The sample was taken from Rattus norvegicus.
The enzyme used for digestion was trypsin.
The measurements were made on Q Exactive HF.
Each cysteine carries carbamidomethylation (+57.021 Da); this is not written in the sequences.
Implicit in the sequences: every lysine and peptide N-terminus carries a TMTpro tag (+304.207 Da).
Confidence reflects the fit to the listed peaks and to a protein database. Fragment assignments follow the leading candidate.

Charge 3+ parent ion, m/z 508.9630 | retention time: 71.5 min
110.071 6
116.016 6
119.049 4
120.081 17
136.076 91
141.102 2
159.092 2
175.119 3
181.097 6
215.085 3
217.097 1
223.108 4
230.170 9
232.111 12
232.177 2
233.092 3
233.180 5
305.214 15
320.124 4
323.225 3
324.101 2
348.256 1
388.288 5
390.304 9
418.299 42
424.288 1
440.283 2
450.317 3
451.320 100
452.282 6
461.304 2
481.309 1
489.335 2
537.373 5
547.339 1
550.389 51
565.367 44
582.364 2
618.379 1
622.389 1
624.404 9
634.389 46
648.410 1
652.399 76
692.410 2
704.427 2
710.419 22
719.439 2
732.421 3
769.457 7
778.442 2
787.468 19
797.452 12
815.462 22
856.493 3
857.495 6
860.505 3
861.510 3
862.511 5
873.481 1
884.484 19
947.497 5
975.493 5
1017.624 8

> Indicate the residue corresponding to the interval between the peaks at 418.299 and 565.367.
It works out to 147.068, which fits phenylalanine (F) (residue mass 147.068).

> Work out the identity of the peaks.
451.320  y1
550.389  y2
710.419  y3
873.481  y4
418.299  b1
565.367  b2
652.399  b3
815.462  b4
975.493  b5
692.410  y3-H2O
634.389  b3-H2O
797.452  b4-H2O
390.304  a1
537.373  a2
624.404  a3
787.468  a4
947.497  a5
324.101  internal YC
120.081  immonium F
136.076  immonium Y
305.214  cleaved tag

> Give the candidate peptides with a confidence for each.
LFSYCVK 99%